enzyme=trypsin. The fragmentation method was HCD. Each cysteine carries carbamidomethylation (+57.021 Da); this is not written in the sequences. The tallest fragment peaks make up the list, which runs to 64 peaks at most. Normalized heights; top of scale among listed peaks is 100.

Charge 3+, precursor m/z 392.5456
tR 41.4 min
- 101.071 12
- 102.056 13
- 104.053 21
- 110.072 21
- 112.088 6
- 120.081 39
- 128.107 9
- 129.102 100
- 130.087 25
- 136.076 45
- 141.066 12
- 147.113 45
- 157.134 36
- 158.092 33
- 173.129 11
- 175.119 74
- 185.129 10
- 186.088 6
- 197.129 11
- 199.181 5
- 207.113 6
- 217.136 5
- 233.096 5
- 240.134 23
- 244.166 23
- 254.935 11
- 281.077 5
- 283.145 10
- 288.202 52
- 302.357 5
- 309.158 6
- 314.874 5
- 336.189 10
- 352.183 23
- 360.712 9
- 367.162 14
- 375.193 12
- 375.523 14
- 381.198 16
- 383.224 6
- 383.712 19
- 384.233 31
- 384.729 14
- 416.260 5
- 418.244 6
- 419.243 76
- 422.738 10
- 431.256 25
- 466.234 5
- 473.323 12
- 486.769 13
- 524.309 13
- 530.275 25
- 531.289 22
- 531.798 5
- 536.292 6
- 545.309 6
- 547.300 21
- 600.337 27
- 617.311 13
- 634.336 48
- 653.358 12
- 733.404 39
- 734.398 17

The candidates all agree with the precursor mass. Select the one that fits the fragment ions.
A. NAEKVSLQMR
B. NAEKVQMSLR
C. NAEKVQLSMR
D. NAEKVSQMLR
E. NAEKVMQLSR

D fits best.

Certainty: 99%
What each peak is: imm(Q) at 101.07, imm(E) at 102.06, imm(M) at 104.05, imm(R-NH3) at 112.09, a2 at 158.09, y1 at 175.12, b2 at 186.09, y2 at 288.20, y5-NH3²⁺ at 309.16, y3 at 419.24, y7-NH3²⁺ at 422.74, y7²⁺ at 431.26, y8-H2O²⁺ at 486.77, y4-NH3 at 530.28, y9²⁺ at 531.29, y4 at 547.30, y5-NH3 at 617.31, y5 at 634.34, y6 at 733.40